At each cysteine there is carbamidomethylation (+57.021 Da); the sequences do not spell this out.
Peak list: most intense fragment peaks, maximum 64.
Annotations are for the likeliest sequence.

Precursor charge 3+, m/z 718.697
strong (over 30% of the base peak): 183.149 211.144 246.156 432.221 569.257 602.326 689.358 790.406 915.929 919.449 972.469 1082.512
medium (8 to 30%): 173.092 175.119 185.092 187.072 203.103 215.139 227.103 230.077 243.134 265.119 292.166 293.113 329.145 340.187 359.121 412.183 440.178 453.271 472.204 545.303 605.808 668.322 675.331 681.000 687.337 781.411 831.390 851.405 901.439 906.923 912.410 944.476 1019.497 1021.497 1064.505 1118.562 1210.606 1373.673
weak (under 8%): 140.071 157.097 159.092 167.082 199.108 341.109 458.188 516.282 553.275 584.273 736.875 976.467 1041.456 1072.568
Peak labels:
* 175.119 = y1
* 183.149 = a2
* 187.072 = int(GE)
* 211.144 = b2
* 215.139 = int(IE-CO)
* 230.077 = int(ND)
* 243.134 = int(IE)
* 246.156 = y2
* 265.119 = int(YE-CO)
* 292.166 = int(YK)
* 293.113 = int(YE)
* 329.145 = int(NDV)
* 340.187 = int(PIE)
* 341.109 = int(END-H2O)
* 359.121 = int(END)
* 432.221 = y4
* 453.271 = b4
* 458.188 = int(ENDV)
* 472.204 = int(IEND)
* 545.303 = y5
* 569.257 = int(PIEND)
* 584.273 = int(YKYE)
* 602.326 = y6
* 605.808 = y11 2+
* 668.322 = int(PIENDV)
* 681.000 = y18 3+
* 687.337 = y12 2+
* 689.358 = y7
* 736.875 = y13 2+
* 781.411 = b7
* 790.406 = y8
* 851.405 = y15 2+
* 901.439 = y9-H2O
* 906.923 = y16-H2O 2+
* 915.929 = y16 2+
* 919.449 = y9
* 944.476 = b8
* 972.469 = y17 2+
* 1064.505 = y10-H2O
* 1072.568 = b9
* 1082.512 = y10
* 1210.606 = y11
* 1373.673 = y12
Match: LPIENDVYKYETSGIGEAR
Reliability: confident
Modified residues: none
Theoretical neutral mass: 2153.0641 Da
Share of listed intensity explained: 84%
Cleavages seen: 16 of 18
Order taken from the database: N5-D6, G16-E17

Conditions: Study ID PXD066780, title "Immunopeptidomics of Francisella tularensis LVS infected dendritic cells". Protease: none. Spectra were acquired on Q Exactive.